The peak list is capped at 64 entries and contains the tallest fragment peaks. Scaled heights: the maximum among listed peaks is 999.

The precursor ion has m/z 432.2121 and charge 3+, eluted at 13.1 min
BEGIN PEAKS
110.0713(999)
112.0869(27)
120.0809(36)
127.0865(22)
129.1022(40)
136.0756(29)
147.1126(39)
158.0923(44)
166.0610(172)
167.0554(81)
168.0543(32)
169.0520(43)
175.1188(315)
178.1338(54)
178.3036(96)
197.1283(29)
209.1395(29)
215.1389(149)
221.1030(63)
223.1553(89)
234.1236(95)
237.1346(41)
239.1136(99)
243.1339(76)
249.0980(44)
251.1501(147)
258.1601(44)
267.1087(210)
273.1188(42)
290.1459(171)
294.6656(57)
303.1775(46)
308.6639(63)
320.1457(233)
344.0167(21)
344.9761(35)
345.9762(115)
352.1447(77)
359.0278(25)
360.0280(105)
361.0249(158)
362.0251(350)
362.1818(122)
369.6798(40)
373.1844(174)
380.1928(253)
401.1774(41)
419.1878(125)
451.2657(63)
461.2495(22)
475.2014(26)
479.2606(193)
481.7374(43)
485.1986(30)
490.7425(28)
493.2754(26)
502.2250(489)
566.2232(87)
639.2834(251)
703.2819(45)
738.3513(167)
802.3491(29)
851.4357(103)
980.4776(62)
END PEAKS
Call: IHEIVHM[Oxidation]EDR
Confidence in the match: very high, 99%
Formula: C54H87N17O18S
Calculated monoisotopic mass: 1293.6136 Da
Precursor error: +0.7 ppm
Share of listed intensity explained: 59%
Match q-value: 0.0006
Fragment ions:
BEGIN PEAKS
110.0713(999) = immonium H
112.0869(27) = immonium R-NH3
120.0809(36) = ?
127.0865(22) = ?
129.1022(40) = ?
136.0756(29) = ?
147.1126(39) = ?
158.0923(44) = y(1)-NH3
166.0610(172) = ?
167.0554(81) = ?
168.0543(32) = ?
169.0520(43) = ?
175.1188(315) = y(1)
178.1338(54) = ?
178.3036(96) = ?
197.1283(29) = ?
209.1395(29) = ?
215.1389(149) = ?
221.1030(63) = ?
223.1553(89) = a(2)
234.1236(95) = ?
237.1346(41) = ?
239.1136(99) = ?
243.1339(76) = ?
249.0980(44) = ?
251.1501(147) = b(2)
258.1601(44) = ?
267.1087(210) = ?
273.1188(42) = y(2)-NH3
290.1459(171) = y(2)
294.6656(57) = ?
303.1775(46) = ?
308.6639(63) = ?
320.1457(233) = y(5)-CH4SO++
344.0167(21) = ?
344.9761(35) = ?
345.9762(115) = ?
352.1447(77) = y(5)++
359.0278(25) = ?
360.0280(105) = ?
361.0249(158) = ?
362.0251(350) = ?
362.1818(122) = b(3)-H2O
369.6798(40) = ?
373.1844(174) = ?
380.1928(253) = b(3)
401.1774(41) = y(3)-H2O
419.1878(125) = y(3)
451.2657(63) = ?
461.2495(22) = ?
475.2014(26) = ?
479.2606(193) = int. HEIV
481.7374(43) = ?
485.1986(30) = ?
490.7425(28) = ?
493.2754(26) = b(4)
502.2250(489) = y(4)-CH4SO
566.2232(87) = y(4)
639.2834(251) = y(5)-CH4SO
703.2819(45) = y(5)
738.3513(167) = y(6)-CH4SO
802.3491(29) = y(6)
851.4357(103) = y(7)-CH4SO
980.4776(62) = y(8)-CH4SO
END PEAKS

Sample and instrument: Sample: Scylla paramamosain. The proteins had been digested by trypsin. Instrument = Orbitrap Fusion Lumos; fragmentation = HCD.